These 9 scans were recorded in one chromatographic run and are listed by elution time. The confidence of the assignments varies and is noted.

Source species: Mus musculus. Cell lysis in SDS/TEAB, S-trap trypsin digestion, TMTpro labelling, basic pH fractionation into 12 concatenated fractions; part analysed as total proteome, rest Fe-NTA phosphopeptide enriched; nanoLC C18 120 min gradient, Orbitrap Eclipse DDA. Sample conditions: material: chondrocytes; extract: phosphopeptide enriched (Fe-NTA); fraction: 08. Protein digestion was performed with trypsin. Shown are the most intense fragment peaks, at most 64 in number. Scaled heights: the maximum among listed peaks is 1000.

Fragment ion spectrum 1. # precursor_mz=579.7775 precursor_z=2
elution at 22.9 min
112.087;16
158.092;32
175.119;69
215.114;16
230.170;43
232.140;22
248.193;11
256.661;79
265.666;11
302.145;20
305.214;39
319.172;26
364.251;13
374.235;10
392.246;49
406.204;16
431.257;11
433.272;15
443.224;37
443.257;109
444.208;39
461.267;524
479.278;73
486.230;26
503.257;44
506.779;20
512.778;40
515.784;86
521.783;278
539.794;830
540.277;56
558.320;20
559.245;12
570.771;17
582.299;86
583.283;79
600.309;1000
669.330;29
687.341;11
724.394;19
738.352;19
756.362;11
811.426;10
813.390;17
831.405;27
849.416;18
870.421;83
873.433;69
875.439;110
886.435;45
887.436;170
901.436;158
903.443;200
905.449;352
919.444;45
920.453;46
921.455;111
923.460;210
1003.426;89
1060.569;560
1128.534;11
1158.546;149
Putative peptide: (tmtpro)-SS(ph)PPSSGR, 90%; (tmtpro)-S(ph)SPPSSGR, 5%
Protein: Lipolysis-stimulated lipoprotein receptor (Lsr, Q99KG5); Location: 454-461; Measured neutral mass: 1157.540 Da
Labelled peaks, taking the likeliest candidate:
112.09	immonium R-NH3
158.09	y1-NH3
175.12	y1
215.11	y2-NH3
232.14	y2
302.15	y3-NH3
305.21	intact tag
319.17	y3
364.25	a1
392.25	b1
406.20	y4
461.27	b2-H3PO4
486.23	y5-NH3
503.26	y5
558.32	b3-H3PO4
559.25	b2
570.77	parent-H2O²⁺
582.30	y6-H2O
583.28	y6-NH3
600.31	y6
669.33	y7-H3PO4
1158.55	parent

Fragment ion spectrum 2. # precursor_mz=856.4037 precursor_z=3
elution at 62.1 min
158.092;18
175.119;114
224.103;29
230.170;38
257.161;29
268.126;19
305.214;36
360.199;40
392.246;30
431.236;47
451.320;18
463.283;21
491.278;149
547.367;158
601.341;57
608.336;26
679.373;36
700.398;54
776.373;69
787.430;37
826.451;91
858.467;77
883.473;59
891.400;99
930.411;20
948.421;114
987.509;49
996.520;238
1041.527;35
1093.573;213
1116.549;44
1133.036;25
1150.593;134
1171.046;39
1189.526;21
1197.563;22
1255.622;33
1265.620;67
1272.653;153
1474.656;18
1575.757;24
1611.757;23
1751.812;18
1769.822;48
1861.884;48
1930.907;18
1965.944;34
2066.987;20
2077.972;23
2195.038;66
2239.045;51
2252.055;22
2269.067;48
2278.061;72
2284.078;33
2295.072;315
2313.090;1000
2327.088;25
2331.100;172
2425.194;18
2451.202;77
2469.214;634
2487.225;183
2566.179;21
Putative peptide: (tmtpro)-SFS(ph)ASQSTDREEASPVTEVR, 80%; (tmtpro)-SFSAS(ph)QSTDREEASPVTEVR, 15%
Protein: Zinc finger and BTB domain containing 21 (Zbtb21, E9Q444); Location: 437-456; Measured neutral mass: 2566.189 Da
Labelled peaks, taking the likeliest candidate:
158.09	y1-NH3
175.12	y1
257.16	y2-NH3
305.21	intact tag
392.25	b1
608.34	b3-H3PO4
679.37	b4-H3PO4
700.40	y6
787.43	y7
858.47	y8
987.51	y9
1116.55	y10
1197.56	b9-H3PO4
1255.62	y11-NH3
1272.65	y11
1575.76	y14
1611.76	b12-H3PO4
1769.82	b14-H3PO4
1861.88	y17
1930.91	y18-H3PO4
1965.94	b16-H3PO4
2066.99	b17-H3PO4
2077.97	y19-H3PO4

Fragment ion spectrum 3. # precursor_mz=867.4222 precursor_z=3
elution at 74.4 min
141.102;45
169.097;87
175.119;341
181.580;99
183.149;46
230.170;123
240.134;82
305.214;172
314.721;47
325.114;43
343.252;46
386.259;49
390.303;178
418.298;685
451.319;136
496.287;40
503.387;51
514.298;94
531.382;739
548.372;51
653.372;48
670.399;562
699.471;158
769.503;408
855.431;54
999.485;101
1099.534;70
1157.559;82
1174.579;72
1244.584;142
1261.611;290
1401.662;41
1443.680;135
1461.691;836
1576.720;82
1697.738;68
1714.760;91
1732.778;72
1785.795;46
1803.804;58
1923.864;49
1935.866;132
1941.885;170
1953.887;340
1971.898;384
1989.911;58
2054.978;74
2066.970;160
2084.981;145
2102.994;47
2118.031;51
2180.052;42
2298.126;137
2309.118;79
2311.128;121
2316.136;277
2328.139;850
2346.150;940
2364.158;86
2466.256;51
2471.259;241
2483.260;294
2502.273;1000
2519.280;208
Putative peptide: (tmtpro)-LLPAAS(ph)SDAESGTGSSDREPIR, 65%; (tmtpro)-LLPAASS(ph)DAESGTGSSDREPIR, 30%
Protein: Microtubule cross-linking factor 1 (Mtcl1, Q3UHU5); Location: 218-239; Measured neutral mass: 2599.245 Da
Labelled peaks, taking the likeliest candidate:
141.10	int PA-CO
169.10	int PA
175.12	y1
240.13	int PAA
305.21	intact tag
390.30	a1
418.30	b1
496.29	y4-H2O
503.39	a2
514.30	y4
531.38	b2
653.37	y5-NH3
670.40	y5
699.47	b4
855.43	y7-NH3
999.49	y9-NH3
1157.56	y11-NH3
1174.58	y11
1244.58	y12-NH3
1261.61	y12
1443.68	y14-H2O
1461.69	y14
1576.72	y15
1732.78	y17-H3PO4
1803.80	y18-H3PO4
1971.90	y20-H3PO4
2084.98	y21-H3PO4
2118.03	b19-H3PO4

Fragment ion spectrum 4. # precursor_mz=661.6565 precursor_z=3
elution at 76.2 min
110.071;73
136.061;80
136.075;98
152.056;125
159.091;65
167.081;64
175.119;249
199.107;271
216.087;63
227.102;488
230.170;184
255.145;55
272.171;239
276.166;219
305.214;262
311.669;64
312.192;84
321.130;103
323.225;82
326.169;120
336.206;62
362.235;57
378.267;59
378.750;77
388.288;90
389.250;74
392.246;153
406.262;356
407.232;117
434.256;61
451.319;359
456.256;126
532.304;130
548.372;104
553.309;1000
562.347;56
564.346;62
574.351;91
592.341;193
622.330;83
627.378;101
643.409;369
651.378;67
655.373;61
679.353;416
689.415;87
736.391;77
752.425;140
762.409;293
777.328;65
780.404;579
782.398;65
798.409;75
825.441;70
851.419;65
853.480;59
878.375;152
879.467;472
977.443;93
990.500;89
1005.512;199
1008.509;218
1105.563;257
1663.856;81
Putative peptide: (tmtpro)-TWSTPEVTGS(ph)PPSPR, 99%
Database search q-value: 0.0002; Protein: Rab9 effector protein with kelch motifs (Rabepk, Q8VCH5); Location: 133-147; Measured neutral mass: 1981.948 Da
Labelled peaks:
159.09	immonium W
175.12	y1
199.11	int TP
227.10	int PE
255.15	y2-NH3
272.17	y2
305.21	intact tag
311.67	y6-H3PO4²⁺
326.17	int PEV
378.27	a1
406.26	b1
456.26	y4
553.31	y5
564.35	a2
592.34	b2
622.33	y6-H3PO4
651.38	a3
679.35	y7-H3PO4
762.41	b4-H2O
777.33	y7
780.40	y8-H3PO4
878.38	y8
879.47	y9-H3PO4
977.44	y9
1008.51	y10-H3PO4
1105.56	y11-H3PO4

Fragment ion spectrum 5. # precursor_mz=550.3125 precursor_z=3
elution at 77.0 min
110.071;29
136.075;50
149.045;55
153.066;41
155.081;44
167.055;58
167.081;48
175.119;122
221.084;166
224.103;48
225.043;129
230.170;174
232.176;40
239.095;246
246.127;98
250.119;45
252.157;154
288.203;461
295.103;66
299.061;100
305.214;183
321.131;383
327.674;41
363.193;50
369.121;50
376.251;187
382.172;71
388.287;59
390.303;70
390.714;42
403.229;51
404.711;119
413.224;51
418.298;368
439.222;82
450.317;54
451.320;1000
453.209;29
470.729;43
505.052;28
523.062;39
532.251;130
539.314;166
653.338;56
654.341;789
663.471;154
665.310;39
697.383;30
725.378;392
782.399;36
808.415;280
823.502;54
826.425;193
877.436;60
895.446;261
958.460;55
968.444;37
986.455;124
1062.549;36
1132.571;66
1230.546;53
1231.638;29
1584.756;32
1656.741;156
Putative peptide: (tmtpro)-AYDATC(cam)LVK(tmtpro), 99%
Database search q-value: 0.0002; Protein: S-formylglutathione hydrolase (Esd, Q9R0P3); Location: 201-209; Measured neutral mass: 1647.916 Da
Labelled peaks:
136.08	immonium Y
305.21	intact tag
376.25	b1
451.32	y1
539.31	b2
654.34	b3
663.47	y3
697.38	a4
725.38	b4
808.42	b5-H2O
823.50	y4
826.43	b5
958.46	a6
968.44	b6-H2O
986.46	b6

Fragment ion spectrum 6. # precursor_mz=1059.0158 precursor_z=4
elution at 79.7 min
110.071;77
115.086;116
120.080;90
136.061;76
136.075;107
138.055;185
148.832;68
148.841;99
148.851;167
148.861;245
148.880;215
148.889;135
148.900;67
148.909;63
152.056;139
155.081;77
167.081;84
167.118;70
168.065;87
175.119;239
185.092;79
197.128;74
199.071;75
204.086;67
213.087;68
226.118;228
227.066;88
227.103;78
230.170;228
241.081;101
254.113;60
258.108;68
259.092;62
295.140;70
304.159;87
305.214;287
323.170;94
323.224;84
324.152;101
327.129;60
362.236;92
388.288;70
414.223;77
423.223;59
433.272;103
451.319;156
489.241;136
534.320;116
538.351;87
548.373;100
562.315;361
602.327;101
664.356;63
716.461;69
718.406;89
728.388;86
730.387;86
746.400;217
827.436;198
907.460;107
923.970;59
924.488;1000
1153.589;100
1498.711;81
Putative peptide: (tmtpro)-GAEPSPGGT(ph)PQPSRPGSPTGPPEVITEDTQPPQLGQER, 45%; (tmtpro)-GAEPSPGGTPQPSRPGS(ph)PTGPPEVITEDTQPPQLGQER, 30%; (tmtpro)-GAEPSPGGTPQPS(ph)RPGSPTGPPEVITEDTQPPQLGQER, 10%; anything else, 15%
Protein: B-cell CLL/lymphoma 7 protein family member C (Bcl7c, O08664); Location: 110-147; Measured neutral mass: 4232.034 Da
Labelled peaks, taking the likeliest candidate:
155.08	int PG
167.08	int PS-H2O
175.12	y1
185.09	int PS
226.12	int PQ
227.10	int EP
258.11	int QE
304.16	y2
305.21	intact tag
323.17	int PQP
362.24	b1
414.22	y7²⁺
423.22	int PPEV
433.27	b2
489.24	y4
534.32	a3
562.32	b3
602.33	y5
718.41	a5
728.39	b5-H2O
730.39	y6
746.40	b5
827.44	y7
907.46	y8-NH3
923.97	b17-H3PO4²⁺
924.49	y8
1153.59	y10
1498.71	y13

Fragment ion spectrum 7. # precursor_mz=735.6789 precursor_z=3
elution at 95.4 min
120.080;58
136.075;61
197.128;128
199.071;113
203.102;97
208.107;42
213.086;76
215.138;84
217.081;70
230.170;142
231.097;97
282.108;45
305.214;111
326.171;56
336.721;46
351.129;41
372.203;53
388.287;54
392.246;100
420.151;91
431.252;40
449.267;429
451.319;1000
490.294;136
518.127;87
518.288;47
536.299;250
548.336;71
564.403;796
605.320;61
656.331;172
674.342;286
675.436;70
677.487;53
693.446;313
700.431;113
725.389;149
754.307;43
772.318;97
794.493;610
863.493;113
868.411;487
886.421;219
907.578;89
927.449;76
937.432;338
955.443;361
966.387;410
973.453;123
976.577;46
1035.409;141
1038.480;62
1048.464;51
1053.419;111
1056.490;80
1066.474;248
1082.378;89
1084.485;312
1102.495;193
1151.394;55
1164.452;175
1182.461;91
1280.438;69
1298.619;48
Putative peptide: (tmtpro)-SGSS(ph)S(ph)PDSEITELK(tmtpro), 98%
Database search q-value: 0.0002; Protein: CTP synthase 1 (Ctps1, P70698); Location: 571-584; Measured neutral mass: 2204.015 Da
Labelled peaks:
305.21	intact tag
392.25	b1
431.25	b2-H2O
449.27	b2
451.32	y1
518.29	b3-H2O
536.30	b3
564.40	y2
605.32	b4-H3PO4
675.44	y3-H2O
693.45	y3
772.32	b5-H3PO4
794.49	y4
907.58	y5
1082.38	b7
1151.39	b8-H2O
1280.44	b9-H2O

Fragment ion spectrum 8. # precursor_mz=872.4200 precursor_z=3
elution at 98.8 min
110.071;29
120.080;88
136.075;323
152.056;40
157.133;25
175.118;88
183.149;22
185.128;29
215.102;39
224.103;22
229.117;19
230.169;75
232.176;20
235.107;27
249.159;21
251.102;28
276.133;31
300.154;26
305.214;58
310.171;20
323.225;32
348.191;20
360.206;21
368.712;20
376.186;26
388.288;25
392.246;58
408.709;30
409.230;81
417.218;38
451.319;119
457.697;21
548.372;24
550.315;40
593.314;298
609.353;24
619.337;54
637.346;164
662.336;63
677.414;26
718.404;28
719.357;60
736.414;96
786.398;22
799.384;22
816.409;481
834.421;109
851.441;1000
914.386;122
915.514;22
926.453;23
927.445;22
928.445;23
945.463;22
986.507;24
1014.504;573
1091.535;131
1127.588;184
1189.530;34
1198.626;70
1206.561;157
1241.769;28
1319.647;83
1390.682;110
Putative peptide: (tmtpro)-STGSVDYLALDFQPGS(ph)PSPHR, 98%
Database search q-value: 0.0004; Protein: GRB2-associated-binding protein 2 (Gab2, Q9Z1S8); Location: 597-617; Measured neutral mass: 2614.238 Da
Labelled peaks:
110.07	immonium H
120.08	immonium F
136.08	immonium Y
157.13	int LA-CO
175.12	y1
185.13	int LA
215.10	int VD
229.12	int LD
276.13	int FQ
300.15	int ALD
305.21	intact tag
348.19	int YLA
376.19	int LDF
392.25	b1
408.71	y8-H3PO4²⁺
409.23	y3
457.70	y8²⁺
550.32	b3
593.31	y5
609.35	a4
619.34	b4-H2O
637.35	b4
662.34	y6-H3PO4
718.40	b5-H2O
719.36	y7-H3PO4
736.41	b5
816.41	y8-H3PO4
851.44	b6
914.39	y8
986.51	a7
1014.50	b7
1091.54	y10-H3PO4
1127.59	b8
1198.63	b9
1206.56	y11-H3PO4
1319.65	y12-H3PO4
1390.68	y13-H3PO4

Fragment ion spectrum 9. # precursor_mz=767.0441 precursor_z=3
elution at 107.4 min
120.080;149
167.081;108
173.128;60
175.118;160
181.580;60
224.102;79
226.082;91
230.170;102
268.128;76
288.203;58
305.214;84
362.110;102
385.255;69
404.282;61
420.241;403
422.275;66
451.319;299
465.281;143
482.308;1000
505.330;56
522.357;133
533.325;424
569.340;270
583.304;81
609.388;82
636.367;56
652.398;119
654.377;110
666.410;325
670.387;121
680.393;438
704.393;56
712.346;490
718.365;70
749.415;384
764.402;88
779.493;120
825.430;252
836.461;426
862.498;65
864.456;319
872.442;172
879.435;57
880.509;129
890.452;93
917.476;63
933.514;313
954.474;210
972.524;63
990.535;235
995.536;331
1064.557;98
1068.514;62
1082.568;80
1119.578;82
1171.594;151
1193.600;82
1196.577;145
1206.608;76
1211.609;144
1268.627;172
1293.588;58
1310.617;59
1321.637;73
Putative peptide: (tmtpro)-DLFSLDSEGPS(ph)PTSPPLR, 95%
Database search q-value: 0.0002; Protein: PAXIP1-associated glutamate-rich protein 1A (Pagr1a, Q99L02); Location: 223-240; Measured neutral mass: 2298.110 Da
Labelled peaks:
120.08	immonium F
175.12	y1
288.20	y2
305.21	intact tag
362.11	int PS(ph)P
385.26	y3
420.24	b1
465.28	y4-NH3
482.31	y4
505.33	a2
533.33	b2
569.34	y5
652.40	a3
670.39	y6
680.39	b3
749.42	b4-H2O
836.46	y8-H3PO4
862.50	b5-H2O
880.51	b5
933.51	y9-H3PO4
990.54	y10-H3PO4
995.54	b6
1064.56	b7-H2O
1082.57	b7
1119.58	y11-H3PO4
1193.60	b8-H2O
1206.61	y12-H3PO4
1211.61	b8
1268.63	b9
1321.64	y13-H3PO4